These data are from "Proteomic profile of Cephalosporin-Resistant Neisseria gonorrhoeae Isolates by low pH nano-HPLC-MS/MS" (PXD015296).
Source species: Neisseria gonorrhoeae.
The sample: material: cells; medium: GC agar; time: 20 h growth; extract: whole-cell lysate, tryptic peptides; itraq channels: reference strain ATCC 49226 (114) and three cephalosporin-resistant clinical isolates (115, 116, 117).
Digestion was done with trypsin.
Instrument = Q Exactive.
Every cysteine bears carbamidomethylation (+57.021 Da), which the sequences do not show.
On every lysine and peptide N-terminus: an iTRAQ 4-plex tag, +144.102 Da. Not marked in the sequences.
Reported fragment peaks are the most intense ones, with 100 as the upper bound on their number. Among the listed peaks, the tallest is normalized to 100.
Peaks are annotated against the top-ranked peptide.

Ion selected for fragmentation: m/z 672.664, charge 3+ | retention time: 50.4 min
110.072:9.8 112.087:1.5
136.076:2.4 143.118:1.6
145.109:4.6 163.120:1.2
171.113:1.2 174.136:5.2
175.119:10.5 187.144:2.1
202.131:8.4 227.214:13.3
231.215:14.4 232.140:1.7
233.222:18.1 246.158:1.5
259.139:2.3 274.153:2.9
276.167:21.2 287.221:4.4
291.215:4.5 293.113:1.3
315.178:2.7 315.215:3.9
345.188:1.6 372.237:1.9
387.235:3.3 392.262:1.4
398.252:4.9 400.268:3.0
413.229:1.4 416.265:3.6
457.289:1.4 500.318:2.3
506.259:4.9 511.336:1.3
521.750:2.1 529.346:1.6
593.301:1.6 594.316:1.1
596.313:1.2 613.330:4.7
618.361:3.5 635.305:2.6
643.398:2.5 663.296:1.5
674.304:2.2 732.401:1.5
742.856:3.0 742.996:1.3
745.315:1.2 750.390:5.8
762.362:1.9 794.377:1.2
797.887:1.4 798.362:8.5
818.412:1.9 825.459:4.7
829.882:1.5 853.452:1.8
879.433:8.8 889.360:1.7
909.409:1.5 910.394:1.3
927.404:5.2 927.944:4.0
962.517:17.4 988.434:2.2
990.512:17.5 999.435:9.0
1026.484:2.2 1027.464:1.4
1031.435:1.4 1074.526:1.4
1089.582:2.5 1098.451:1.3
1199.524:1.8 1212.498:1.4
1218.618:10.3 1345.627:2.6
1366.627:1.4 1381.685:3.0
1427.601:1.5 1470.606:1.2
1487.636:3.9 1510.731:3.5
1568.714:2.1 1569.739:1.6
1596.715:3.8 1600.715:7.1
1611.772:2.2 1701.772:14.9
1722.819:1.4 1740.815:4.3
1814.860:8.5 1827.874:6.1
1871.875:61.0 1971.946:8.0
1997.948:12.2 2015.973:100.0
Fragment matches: none made
Best candidate: none found
Measured neutral mass: 2014.970 Da